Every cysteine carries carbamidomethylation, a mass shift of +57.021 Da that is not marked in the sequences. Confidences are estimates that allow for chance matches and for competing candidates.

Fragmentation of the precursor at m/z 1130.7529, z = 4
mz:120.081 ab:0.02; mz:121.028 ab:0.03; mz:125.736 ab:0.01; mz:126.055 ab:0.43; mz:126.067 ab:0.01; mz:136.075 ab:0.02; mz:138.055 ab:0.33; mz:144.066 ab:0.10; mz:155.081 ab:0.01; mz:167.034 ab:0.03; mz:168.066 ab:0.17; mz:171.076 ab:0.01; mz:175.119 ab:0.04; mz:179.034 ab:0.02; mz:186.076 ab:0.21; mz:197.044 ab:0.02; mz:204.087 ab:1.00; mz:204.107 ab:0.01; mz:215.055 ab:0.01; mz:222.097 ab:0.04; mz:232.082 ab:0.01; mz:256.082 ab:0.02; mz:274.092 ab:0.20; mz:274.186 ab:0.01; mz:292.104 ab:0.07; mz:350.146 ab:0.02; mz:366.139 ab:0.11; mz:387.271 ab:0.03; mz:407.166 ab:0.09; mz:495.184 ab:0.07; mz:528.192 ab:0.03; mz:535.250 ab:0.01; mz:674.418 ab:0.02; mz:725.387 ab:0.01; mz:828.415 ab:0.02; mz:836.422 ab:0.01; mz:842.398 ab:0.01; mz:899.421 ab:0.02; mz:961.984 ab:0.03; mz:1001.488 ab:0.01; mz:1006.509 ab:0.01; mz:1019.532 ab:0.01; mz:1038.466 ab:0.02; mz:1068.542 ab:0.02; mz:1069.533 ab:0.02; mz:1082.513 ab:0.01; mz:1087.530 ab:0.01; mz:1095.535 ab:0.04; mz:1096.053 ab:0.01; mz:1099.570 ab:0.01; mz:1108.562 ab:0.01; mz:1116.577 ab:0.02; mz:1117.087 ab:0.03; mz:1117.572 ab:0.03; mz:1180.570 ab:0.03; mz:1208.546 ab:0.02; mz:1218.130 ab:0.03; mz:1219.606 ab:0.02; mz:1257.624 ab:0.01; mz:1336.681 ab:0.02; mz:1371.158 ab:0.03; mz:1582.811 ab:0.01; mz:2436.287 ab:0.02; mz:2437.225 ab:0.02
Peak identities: y1 (175.119), y2 (274.186), y3 (387.271), y6 (674.418), y9 (1019.532), b7 (725.387), b10 (1099.570), b8-NH3 (836.422), HexNAc fragment (138.055), HexNAc fragment (144.066), HexNAc-2H2O (168.066), HexNAc-H2O (186.076), HexNAc (204.087), NeuAc-H2O (274.092), NeuAc (292.104), HexHexNAc (366.139), Hex2HexNAc (528.192), Y0^2+ (1116.577), Y1^2+ (1218.130), immonium F (120.081), Y0^2+ iso1 (1117.087)
Sequence: LDAPTNLQFVNETDSTVLVR carrying about 2288 Da of N-glycan of unsettled composition
Est. probability: 0.90
Observed mass: 4518.982 Da

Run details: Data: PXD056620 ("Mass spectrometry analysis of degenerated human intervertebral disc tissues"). Taxon: Homo sapiens. Sample details: material: intervertebral disc; clinical group: degenerative disc disease. Digest: trypsin. MS2 spectra: HCD, acquired on Q Exactive HF.